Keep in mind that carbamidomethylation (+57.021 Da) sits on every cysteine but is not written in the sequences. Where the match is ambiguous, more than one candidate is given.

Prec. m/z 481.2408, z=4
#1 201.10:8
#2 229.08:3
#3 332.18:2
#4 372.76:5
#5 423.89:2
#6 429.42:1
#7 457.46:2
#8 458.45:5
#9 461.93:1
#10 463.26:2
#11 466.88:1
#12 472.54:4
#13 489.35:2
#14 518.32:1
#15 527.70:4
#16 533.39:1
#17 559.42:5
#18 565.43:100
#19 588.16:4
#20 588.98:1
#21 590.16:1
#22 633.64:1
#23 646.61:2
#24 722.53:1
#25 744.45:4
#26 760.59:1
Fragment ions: 744.45: y6, 372.76: y6²⁺, 527.70: y13³⁺, 565.43: y14³⁺, 229.08: b2, 201.10: a2
Peptide call: DILDGK(+8)YDHIPEDAFR(+10)
Confidence: confident, 99%
Elemental formula: C73[13C]12H126N16[15N]6O28
Monoisotopic mass: 1920.9337 Da
Mass error: +0.2 ppm
Intensity explained: 75%
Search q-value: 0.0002
From protein: ATP synthase subunit beta (atpD, A6QIU7)
Position in protein: 436-451
Species: Staphylococcus aureus
Measured neutral mass: 1920.934 Da
Order not shown by the fragments: D1-I2, D4-I10, P11-R16

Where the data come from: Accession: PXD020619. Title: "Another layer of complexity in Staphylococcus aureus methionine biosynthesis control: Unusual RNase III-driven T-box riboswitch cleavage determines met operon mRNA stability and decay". Organism(s): Staphylococcus aureus subsp. aureus str. Newman. Sample details: strain: Newman; material: cells; medium: chemically defined medium without methionine; treatment: methionine addition after methionine deprivation; dose: 10 mM methionine. Proteins were subjected to digestion with trypsin. Expect fragment mass errors of up to 0.5 m/z.